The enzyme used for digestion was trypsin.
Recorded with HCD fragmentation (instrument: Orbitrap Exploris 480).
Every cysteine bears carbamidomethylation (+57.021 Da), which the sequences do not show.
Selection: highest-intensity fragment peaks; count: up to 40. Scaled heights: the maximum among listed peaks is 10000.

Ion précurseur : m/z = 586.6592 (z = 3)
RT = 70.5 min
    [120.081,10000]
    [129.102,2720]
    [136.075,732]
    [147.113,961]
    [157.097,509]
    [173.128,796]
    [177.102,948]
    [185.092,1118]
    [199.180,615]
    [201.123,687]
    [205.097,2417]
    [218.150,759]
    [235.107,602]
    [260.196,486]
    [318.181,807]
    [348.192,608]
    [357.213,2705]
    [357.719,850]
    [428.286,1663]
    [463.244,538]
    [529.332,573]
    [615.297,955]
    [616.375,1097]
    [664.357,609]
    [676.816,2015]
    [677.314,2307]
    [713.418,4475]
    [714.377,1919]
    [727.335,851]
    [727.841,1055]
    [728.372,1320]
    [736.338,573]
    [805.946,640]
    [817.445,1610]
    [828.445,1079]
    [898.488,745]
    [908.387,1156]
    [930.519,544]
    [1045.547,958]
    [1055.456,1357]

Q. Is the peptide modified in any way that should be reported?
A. Nope.

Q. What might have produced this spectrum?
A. FGIIKEEIDPSTPIAK
Confidence: 99%

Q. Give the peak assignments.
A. [(147.113, "y1"), (218.150, "y2"), (428.286, "y4"), (529.332, "y5"), (713.418, "y7"), (357.213, "y7++"), (828.445, "y8"), (664.357, "y12++"), (805.946, "y15++"), (205.097, "b2"), (318.181, "b3"), (817.445, "b7"), (1045.547, "b9"), (714.377, "b13++"), (129.102, "y1-H2O"), (201.123, "y2-NH3"), (177.102, "a2"), (157.097, "PS-CO internal"), (185.092, "PS internal"), (120.081, "immonium F")]
Likely interfering peptide: FGVTPSIFGDASDCRK, charge 3, m/z 586.28; its peaks: y3 463.244, y6 736.338, y8 908.387, y9 1055.456